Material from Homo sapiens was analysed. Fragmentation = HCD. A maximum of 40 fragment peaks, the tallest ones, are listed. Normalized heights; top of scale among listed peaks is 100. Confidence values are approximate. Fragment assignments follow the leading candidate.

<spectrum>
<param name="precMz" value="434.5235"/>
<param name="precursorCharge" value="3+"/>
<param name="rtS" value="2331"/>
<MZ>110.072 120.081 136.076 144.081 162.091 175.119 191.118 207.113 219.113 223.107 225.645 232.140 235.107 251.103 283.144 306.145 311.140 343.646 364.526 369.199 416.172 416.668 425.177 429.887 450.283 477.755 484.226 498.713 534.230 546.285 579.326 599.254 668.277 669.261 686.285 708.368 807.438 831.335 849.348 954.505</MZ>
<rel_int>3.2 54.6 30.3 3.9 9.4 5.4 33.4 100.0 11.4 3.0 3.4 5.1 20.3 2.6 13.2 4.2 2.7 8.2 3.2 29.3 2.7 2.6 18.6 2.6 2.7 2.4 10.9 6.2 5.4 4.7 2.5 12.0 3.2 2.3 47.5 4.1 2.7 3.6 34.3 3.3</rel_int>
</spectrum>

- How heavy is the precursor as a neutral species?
  A neutral mass of 1300.549 Da follows from (m/z − 1.00728) × 3.

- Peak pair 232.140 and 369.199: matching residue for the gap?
  The gap comes to 137.059. The residue that fits is histidine (H), residue mass 137.059.

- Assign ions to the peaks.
  175.119 is y1 +R | 232.140 is y2 +G | 369.199 is y3 +H | 484.226 is y4 +D | 599.254 is y5 +D | 686.285 is y6 +S | 343.646 is y6(2+) | 849.348 is y7 +Y | 425.177 is y7(2+) | 498.713 is y8(2+) +F | 534.230 is y9(2+) +A | 235.107 is b2 +SF | 306.145 is b3 +A | 668.277 is y6-18 | 669.261 is y6-17 | 831.335 is y7-18 | 416.172 is y7-18(2+) | 416.668 is y7-17(2+) | 207.113 is a2 | 191.118 is internal-FA-28 | 219.113 is internal-FA | 223.107 is internal-YS-28 | 251.103 is internal-YS | 283.144 is internal-FY-28 | 311.140 is internal-FY | 110.072 is H immonium | 120.081 is F immonium | 136.076 is Y immonium

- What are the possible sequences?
  SFAFYSDDHGR, firm, 99%

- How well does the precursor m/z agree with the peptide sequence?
  Against the calculated m/z of 434.5230, the error is +1.1 ppm.

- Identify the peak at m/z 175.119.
  You are looking at y1 at m/z 175.119, which corresponds to the last residue (R), charge 1+.

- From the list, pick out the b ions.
  b2 and b3.